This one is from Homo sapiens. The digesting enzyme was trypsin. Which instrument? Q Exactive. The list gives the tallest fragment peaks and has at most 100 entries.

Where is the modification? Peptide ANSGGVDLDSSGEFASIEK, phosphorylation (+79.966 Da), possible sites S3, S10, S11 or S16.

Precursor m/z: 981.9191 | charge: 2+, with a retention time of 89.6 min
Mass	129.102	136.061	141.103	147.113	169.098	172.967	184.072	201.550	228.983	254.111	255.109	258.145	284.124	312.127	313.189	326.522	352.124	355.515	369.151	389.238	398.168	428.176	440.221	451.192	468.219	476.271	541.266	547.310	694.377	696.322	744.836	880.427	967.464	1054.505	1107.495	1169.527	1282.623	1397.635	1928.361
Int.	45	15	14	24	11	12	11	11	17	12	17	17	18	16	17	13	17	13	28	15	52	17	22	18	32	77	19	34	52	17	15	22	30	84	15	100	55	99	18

The peptide is ANS(ph)GGVDLDSSGEFASIEK; the site is S3. Localization to S3 is in line with y10 at 1054.505, y11 at 1169.527 and y13 at 1397.635; localization to S10 is not. The signal assigned to y10 at 1054.505, y11 at 1169.527 and y13 at 1397.635 is compatible with S3 and not with S11. S3, not S16, is consistent with y10 at 1054.505, y11 at 1169.527 and y13 at 1397.635.

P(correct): 0.99
Fragment assignments: y1-18 (129.102), y1 (147.113), b3-98 (255.109), y2-18 (258.145), b4-98 (312.127), b5-98 (369.151), y3 (389.238), b6-98 (468.219), y4 (476.271), y5 (547.310), y6 (694.377), b8-98 (696.322), y8 (880.427), y9 (967.464), y10 (1054.505), y11 (1169.527), y12 (1282.623), y13 (1397.635)